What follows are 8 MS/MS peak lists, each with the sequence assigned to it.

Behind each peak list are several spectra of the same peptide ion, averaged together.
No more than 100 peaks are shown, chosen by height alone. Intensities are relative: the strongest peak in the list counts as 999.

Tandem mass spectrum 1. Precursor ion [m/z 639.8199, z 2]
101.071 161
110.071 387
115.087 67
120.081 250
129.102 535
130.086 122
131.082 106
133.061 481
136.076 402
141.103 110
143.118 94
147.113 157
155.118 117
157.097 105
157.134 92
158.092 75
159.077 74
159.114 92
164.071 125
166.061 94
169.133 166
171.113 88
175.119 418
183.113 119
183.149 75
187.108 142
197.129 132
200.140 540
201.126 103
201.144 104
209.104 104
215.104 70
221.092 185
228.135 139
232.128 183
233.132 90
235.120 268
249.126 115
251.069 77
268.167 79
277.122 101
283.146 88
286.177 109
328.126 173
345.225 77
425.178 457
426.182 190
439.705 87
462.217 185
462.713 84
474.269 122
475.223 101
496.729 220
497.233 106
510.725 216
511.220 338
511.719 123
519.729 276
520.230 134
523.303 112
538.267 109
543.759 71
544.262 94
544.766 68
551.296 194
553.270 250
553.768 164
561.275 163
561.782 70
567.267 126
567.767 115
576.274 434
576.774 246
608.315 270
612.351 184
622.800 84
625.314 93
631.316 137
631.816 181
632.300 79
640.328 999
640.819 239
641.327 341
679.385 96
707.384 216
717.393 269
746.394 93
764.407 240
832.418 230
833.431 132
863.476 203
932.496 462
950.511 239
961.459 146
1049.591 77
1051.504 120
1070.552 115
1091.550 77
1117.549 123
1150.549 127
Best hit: [Methyl]-FGVEDGSVEGLR
Confidence in the match: good, 90%
Peaks accounted for:
| m/z | ion |
|---|---|
| 120.081 | Imm-F |
| 158.092 | y1-NH3+ |
| 175.119 | y1+ |
| 345.225 | y3+ |
| 474.269 | y4+ |
| 717.393 | y7+ |
| 832.418 | y8+ |
| 833.431 | y8+ isotope |
| 961.459 | y9+ |
| 1117.549 | y11+ |

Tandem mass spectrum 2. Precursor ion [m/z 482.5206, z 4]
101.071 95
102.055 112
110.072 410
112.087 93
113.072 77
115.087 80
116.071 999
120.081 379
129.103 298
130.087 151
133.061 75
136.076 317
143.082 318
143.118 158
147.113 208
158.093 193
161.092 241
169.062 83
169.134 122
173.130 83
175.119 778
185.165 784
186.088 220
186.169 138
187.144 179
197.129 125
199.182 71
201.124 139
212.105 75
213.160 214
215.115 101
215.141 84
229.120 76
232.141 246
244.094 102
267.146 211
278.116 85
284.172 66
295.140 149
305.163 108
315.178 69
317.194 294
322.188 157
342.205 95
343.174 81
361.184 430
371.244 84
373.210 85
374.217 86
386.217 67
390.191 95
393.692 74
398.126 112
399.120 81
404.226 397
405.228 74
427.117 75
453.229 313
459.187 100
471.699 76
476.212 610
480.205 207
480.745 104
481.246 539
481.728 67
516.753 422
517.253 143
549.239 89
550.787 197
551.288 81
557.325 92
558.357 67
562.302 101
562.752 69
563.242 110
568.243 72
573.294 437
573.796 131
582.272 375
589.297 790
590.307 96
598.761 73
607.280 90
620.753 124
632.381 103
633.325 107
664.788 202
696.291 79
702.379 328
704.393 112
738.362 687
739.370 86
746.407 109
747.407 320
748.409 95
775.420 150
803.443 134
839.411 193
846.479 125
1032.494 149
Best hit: VGEGAKVIELQGIAGTSAAR
Confidence in the match: good, 90%
Peaks accounted for:
| m/z | ion |
|---|---|
| 101.071 | Imm-Q |
| 102.055 | Imm-E |
| 112.087 | Imm-R-NH3 |
| 129.103 | a2+ |
| 158.093 | y1-NH3+ |
| 175.119 | y1+ |
| 317.194 | y3+ |
| 386.217 | y4-H2O+ |
| 404.226 | y4+ |
| 405.228 | y4+ isotope |
| 562.302 | y6+ |
| 633.325 | y7+ |
| 746.407 | y8+ |
| 803.443 | y9+ |

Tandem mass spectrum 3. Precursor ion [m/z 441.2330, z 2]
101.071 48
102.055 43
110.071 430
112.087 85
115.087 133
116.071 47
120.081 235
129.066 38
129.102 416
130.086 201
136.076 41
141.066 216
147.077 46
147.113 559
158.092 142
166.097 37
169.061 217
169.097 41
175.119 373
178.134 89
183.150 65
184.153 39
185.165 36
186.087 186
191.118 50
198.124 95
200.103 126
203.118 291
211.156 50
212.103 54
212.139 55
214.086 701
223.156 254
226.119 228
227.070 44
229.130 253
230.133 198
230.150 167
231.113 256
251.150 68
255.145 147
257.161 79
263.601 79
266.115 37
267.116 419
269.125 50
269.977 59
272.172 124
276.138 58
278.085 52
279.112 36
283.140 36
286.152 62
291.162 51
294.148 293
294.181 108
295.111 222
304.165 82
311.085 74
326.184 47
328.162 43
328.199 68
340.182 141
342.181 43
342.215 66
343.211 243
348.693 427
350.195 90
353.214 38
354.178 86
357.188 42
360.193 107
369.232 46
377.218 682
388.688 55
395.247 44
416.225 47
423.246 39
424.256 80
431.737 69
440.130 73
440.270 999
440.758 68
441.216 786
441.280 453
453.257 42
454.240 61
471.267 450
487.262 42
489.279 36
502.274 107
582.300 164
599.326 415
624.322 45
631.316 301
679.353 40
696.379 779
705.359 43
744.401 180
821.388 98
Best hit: ANPQQAPR
Confidence in the match: firm, 99%
Peaks accounted for:
| m/z | ion |
|---|---|
| 101.071 | Imm-Q |
| 112.087 | Imm-R-NH3 |
| 158.092 | a2+ |
| 169.061 | b2-NH3+ |
| 175.119 | y1+ |
| 186.087 | b2+ |
| 255.145 | a3+ |
| 266.115 | b3-NH3+ |
| 272.172 | y2+ |
| 283.140 | b3+ |
| 326.184 | y3-NH3+ |
| 328.162 | internal QQA |
| 340.182 | y6-NH3++ |
| 343.211 | y3+ |
| 348.693 | y6++ |
| 354.178 | internal PQQ |
| 453.257 | y4-H2O+ |
| 454.240 | y4-NH3+ |
| 471.267 | y4+ |
| 582.300 | y5-NH3+ |
| 599.326 | y5+ |
| 679.353 | y6-NH3+ |
| 696.379 | y6+ |

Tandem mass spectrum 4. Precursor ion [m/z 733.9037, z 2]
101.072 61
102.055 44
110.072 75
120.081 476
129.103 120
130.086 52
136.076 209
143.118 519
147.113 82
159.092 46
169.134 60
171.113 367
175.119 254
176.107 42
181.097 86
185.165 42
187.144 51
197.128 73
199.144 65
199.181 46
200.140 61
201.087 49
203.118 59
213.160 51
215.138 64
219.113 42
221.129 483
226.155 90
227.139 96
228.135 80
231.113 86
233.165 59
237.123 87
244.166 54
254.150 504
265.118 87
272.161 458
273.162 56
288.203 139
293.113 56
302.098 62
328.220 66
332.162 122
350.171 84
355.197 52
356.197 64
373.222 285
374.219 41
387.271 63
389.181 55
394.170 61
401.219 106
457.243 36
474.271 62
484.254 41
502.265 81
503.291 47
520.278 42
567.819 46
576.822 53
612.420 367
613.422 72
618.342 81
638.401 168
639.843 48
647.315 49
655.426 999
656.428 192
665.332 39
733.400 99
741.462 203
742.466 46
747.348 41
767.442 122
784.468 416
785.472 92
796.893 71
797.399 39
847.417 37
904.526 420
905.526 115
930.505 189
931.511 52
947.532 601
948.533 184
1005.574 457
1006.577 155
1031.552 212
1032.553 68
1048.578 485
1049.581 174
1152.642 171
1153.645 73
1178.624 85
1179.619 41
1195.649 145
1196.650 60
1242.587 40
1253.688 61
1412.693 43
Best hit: GLTFTYEPK[Carbamyl]VLR
Confidence in the match: firm, 99%
Peaks accounted for:
| m/z | ion |
|---|---|
| 102.055 | Imm-E |
| 120.081 | Imm-F |
| 136.076 | Imm-Y |
| 143.118 | a2+ |
| 171.113 | b2+ |
| 175.119 | y1+ |
| 185.165 | internal VL-CO |
| 187.144 | internal LT-CO |
| 197.128 | internal LT-H2O |
| 213.160 | internal VL |
| 215.138 | internal LT |
| 237.123 | internal TY-CO |
| 244.166 | a3+ |
| 254.150 | b3-H2O+ |
| 265.118 | internal TY |
| 272.161 | b3+ |
| 273.162 | b3+ isotope |
| 288.203 | y2+ |
| 293.113 | internal YE |
| 332.162 | internal TFT-H2O |
| 350.171 | internal TFT |
| 387.271 | y3+ |
| 401.219 | b4-H2O+ |
| 474.271 | y7++ |
| 502.265 | b5-H2O+ |
| 520.278 | b5+ |
| 638.401 | y5-NH3+ |
| 639.843 | y10-H2O++ |
| 655.426 | y5+ |
| 656.428 | y5+ isotope |
| 665.332 | b6-H2O+ |
| 767.442 | y6-NH3+ |
| 784.468 | y6+ |
| 785.472 | y6+ isotope |
| 930.505 | y7-NH3+ |
| 931.511 | y7-NH3+ isotope |
| 947.532 | y7+ |
| 948.533 | y7+ isotope |
| 1031.552 | y8-NH3+ |
| 1032.553 | y8-NH3+ isotope |
| 1048.578 | y8+ |
| 1049.581 | y8+ isotope |
| 1178.624 | y9-NH3+ |
| 1179.619 | y9-NH3+ isotope |
| 1195.649 | y9+ |
| 1196.650 | y9+ isotope |

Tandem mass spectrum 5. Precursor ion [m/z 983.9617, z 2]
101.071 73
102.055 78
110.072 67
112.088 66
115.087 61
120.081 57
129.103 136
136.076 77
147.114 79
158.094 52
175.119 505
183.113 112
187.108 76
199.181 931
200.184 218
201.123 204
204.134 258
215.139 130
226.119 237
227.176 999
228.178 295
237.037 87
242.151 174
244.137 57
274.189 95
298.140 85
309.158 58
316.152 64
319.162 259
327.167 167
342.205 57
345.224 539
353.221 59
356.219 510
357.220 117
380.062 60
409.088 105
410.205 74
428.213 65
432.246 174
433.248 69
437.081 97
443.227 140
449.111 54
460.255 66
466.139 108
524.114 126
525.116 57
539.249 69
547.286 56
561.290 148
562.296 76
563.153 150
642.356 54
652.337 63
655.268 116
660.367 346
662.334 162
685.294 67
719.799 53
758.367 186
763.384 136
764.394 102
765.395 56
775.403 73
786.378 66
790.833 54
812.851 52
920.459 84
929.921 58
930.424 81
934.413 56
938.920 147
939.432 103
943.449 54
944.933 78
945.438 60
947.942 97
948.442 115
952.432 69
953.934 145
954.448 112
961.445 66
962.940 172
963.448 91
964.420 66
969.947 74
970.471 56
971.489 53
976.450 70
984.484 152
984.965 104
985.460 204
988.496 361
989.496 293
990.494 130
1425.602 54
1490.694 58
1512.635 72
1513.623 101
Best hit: ILEVSGC[Hex]DPQTTELDGK
Confidence in the match: firm, 99%
Peaks accounted for:
| m/z | ion |
|---|---|
| 101.071 | Imm-Q |
| 102.055 | Imm-E |
| 129.103 | y1-H2O+ |
| 147.114 | y1+ |
| 187.108 | y2-NH3+ |
| 199.181 | a2+ |
| 200.184 | a2+ isotope |
| 204.134 | y2+ |
| 227.176 | b2+ |
| 228.178 | b2+ isotope |
| 298.140 | internal EVS-H2O |
| 309.158 | internal PQT-H2O |
| 316.152 | internal EVS |
| 319.162 | y3+ |
| 327.167 | internal PQT |
| 342.205 | internal LEV |
| 356.219 | b3+ |
| 357.220 | b3+ isotope |
| 428.213 | internal PQTT |
| 432.246 | y4+ |
| 433.248 | y4+ isotope |
| 561.290 | y5+ |
| 562.296 | y5+ isotope |
| 662.334 | y6+ |
| 763.384 | y7+ |
| 764.394 | y7+ isotope |
| 765.395 | y7+ 2nd isotope |
| 988.496 | y9+ |
| 989.496 | y9+ isotope |
| 990.494 | y9+ 2nd isotope |
| 1425.602 | y12+ |
| 1512.635 | y13+ |
| 1513.623 | y13+ isotope |

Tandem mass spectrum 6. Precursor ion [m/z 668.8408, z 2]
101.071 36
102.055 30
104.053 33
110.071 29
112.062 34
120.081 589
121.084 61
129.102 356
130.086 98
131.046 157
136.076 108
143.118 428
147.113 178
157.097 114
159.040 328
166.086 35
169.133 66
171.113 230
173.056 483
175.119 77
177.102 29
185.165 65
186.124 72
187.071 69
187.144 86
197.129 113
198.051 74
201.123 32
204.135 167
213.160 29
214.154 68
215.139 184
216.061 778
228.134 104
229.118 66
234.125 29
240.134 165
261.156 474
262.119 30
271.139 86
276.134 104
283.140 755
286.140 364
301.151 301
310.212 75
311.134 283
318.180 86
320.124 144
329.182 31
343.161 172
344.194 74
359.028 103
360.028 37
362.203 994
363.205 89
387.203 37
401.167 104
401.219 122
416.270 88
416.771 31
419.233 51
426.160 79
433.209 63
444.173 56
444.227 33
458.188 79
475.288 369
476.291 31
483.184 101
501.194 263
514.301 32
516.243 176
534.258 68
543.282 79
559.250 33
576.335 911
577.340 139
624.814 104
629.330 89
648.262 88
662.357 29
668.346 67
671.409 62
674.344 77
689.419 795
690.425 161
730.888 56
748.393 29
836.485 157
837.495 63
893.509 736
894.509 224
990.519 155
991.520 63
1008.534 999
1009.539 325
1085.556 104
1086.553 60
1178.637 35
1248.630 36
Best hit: [Carbamyl]-DGLDGFITITGGK
Confidence in the match: firm, 99%
Peaks accounted for:
| m/z | ion |
|---|---|
| 120.081 | Imm-F |
| 121.084 | Imm-F isotope |
| 129.102 | y1-H2O+ |
| 130.086 | y1-NH3+ |
| 131.046 | a1+ |
| 143.118 | internal GL-CO |
| 147.113 | y1+ |
| 159.040 | b1+ |
| 171.113 | internal GL |
| 173.056 | internal DG |
| 186.124 | y2-H2O+ |
| 187.144 | internal IT-CO |
| 197.129 | internal IT-H2O |
| 198.051 | b2-H2O+ |
| 201.123 | internal LD-CO |
| 204.135 | y2+ |
| 215.139 | internal IT |
| 216.061 | b2+ |
| 229.118 | internal LD |
| 261.156 | y3+ |
| 286.140 | internal GLD |
| 301.151 | a3+ |
| 311.134 | b3-H2O+ |
| 318.180 | internal GFI |
| 320.124 | internal DGF |
| 329.182 | internal ITGG |
| 343.161 | internal GLDG |
| 344.194 | y4-H2O+ |
| 362.203 | y4+ |
| 363.205 | y4+ isotope |
| 419.233 | internal GFIT |
| 426.160 | b4-H2O+ |
| 433.209 | internal LDGF |
| 444.173 | b4+ |
| 475.288 | y5+ |
| 476.291 | y5+ isotope |
| 483.184 | b5-H2O+ |
| 501.194 | b5+ |
| 576.335 | y6+ |
| 577.340 | y6+ isotope |
| 648.262 | b6+ |
| 671.409 | y7-H2O+ |
| 689.419 | y7+ |
| 690.425 | y7+ isotope |
| 836.485 | y8+ |
| 837.495 | y8+ isotope |
| 893.509 | y9+ |
| 894.509 | y9+ isotope |
| 990.519 | y10-H2O+ |
| 991.520 | y10-H2O+ isotope |
| 1008.534 | y10+ |
| 1009.539 | y10+ isotope |
| 1178.637 | y12+ |

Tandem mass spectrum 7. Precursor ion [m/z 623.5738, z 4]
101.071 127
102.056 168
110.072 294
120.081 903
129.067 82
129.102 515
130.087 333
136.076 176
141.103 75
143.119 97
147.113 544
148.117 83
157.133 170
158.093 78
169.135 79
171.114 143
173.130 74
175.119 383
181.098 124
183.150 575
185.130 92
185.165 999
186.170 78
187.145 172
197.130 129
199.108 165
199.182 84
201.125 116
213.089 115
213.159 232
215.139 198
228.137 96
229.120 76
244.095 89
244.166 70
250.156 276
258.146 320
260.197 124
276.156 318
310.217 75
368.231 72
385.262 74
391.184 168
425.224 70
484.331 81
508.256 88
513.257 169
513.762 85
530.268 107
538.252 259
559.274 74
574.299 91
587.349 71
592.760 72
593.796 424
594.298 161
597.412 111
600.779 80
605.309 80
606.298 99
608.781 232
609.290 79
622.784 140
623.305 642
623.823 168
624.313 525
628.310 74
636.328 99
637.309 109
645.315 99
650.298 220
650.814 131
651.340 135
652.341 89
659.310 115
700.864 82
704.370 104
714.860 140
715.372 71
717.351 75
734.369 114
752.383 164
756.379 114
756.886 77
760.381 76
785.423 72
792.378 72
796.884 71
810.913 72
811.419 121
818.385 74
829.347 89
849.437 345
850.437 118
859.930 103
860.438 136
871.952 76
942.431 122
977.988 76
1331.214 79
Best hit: VIPLNPDGTLQLETLPTLFDEK plus a potassium ion in place of a proton (+37.956 Da), site not determined
Confidence in the match: firm, 99%
Peaks accounted for:
| m/z | ion |
|---|---|
| 101.071 | Imm-Q |
| 102.056 | Imm-E |
| 120.081 | Imm-F |
| 129.102 | y1-H2O+ |
| 130.087 | y1-NH3+ |
| 147.113 | y1+ |
| 148.117 | y1+ isotope |
| 185.165 | a2+ |
| 186.170 | a2+ isotope |
| 213.159 | b2+ |
| 258.146 | y2-H2O+ |
| 276.156 | y2+ |
| 310.217 | b3+ |
| 391.184 | y3+ |
| 425.224 | y7++ |
| 538.252 | y4+ |
| 651.340 | y5+ |
| 652.341 | y5+ isotope |
| 734.369 | y6-H2O+ |
| 752.383 | y6+ |
| 849.437 | y7+ |
| 850.437 | y7+ isotope |
| 977.988 | y17++ |

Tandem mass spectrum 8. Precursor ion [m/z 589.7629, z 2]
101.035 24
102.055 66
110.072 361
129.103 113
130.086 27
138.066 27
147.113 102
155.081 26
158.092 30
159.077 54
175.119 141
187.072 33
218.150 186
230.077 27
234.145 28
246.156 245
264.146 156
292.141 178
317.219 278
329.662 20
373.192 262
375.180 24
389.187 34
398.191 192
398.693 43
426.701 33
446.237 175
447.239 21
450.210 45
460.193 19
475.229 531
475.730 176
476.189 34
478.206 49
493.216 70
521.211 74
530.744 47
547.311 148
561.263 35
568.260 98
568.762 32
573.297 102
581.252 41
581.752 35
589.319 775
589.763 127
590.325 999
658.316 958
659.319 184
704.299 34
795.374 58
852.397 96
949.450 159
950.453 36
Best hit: [Carbamyl]-GEPGHPDAEAR
Confidence in the match: firm, 99%
Peaks accounted for:
| m/z | ion |
|---|---|
| 101.035 | b1+ |
| 102.055 | Imm-E |
| 110.072 | Imm-H |
| 155.081 | internal PG |
| 158.092 | y1-NH3+ |
| 159.077 | internal DA-CO |
| 175.119 | y1+ |
| 187.072 | internal DA |
| 230.077 | b2+ |
| 246.156 | y2+ |
| 292.141 | internal PGH |
| 329.662 | y6++ |
| 389.187 | y7-H2O++ |
| 398.191 | y7++ |
| 398.693 | y7++ isotope |
| 426.701 | y8++ |
| 446.237 | y4+ |
| 447.239 | y4+ isotope |
| 475.229 | y9++ |
| 475.730 | y9++ isotope |
| 493.216 | a5+ |
| 521.211 | b5+ |
| 530.744 | y10-H2O++ |
| 561.263 | y5+ |
| 581.252 | precursor-NH3++ |
| 581.752 | precursor-NH3++ isotope |
| 589.763 | precursor++ |
| 658.316 | y6+ |
| 659.319 | y6+ isotope |
| 795.374 | y7+ |
| 852.397 | y8+ |
| 949.450 | y9+ |
| 950.453 | y9+ isotope |

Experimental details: The sample was sourced from Escherichia coli. Note that fragmentation was by HCD.